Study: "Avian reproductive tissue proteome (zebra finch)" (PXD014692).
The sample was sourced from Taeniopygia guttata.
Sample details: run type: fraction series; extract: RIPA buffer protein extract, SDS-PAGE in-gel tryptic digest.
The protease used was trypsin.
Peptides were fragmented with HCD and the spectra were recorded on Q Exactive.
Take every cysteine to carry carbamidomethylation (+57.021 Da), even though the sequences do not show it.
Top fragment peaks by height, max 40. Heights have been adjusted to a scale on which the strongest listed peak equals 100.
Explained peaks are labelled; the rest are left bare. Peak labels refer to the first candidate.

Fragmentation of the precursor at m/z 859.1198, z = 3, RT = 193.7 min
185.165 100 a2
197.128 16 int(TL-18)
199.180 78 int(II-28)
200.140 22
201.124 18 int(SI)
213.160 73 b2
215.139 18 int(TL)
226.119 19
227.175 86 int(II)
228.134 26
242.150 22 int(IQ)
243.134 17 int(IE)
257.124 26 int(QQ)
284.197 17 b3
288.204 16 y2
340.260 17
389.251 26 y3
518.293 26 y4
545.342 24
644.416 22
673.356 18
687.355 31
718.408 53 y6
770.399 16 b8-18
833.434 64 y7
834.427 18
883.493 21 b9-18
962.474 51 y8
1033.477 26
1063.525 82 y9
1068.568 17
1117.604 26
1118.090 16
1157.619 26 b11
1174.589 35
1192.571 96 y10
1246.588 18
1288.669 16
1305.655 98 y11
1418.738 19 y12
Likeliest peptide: VIATTTNSIQQIIETEDSLETLR, probability 99%
Modified residues: none
Elemental formula: C109H187N29O42
Monoisotopic mass: 2574.3388 Da
Taxon: Taeniopygia guttata
Measured neutral mass: 2574.338 Da